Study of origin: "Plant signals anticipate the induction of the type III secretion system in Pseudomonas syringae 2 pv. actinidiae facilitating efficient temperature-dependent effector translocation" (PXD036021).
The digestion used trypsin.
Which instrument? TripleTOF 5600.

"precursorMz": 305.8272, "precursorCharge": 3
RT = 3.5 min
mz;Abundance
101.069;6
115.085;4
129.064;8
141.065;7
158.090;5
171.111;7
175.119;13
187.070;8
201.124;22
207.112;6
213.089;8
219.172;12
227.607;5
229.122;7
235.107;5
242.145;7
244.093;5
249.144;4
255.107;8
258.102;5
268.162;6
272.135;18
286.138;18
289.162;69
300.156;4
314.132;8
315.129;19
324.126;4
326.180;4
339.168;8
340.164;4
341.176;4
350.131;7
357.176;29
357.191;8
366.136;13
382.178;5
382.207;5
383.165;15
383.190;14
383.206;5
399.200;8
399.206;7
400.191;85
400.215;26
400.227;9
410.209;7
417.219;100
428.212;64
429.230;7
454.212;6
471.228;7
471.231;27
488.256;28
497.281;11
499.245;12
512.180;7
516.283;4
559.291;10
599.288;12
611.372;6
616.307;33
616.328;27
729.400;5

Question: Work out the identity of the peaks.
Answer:
| m/z | ion |
|---|---|
| 129.064 | internal GA |
| 158.090 | y1-NH3 |
| 171.111 | internal LG |
| 175.119 | y1 |
| 187.070 | b2 |
| 272.135 | y2-NH3 |
| 286.138 | internal DLG |
| 289.162 | y2 |
| 300.156 | b3 |
| 339.168 | b4-H2O |
| 357.176 | b4 |
| 399.206 | y3-H2O |
| 400.191 | y3-NH3 |
| 400.215 | a5 |
| 410.209 | b5-H2O |
| 417.219 | y3 |
| 428.212 | b5 |
| 471.231 | y4-NH3 |
| 488.256 | y4 |
| 499.245 | b6 |
| 559.291 | y5 |
| 599.288 | y6-NH3 |
| 616.307 | y6 |
| 729.400 | y7 |

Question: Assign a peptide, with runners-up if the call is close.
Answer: ADLGAAQNR, very strong, 99%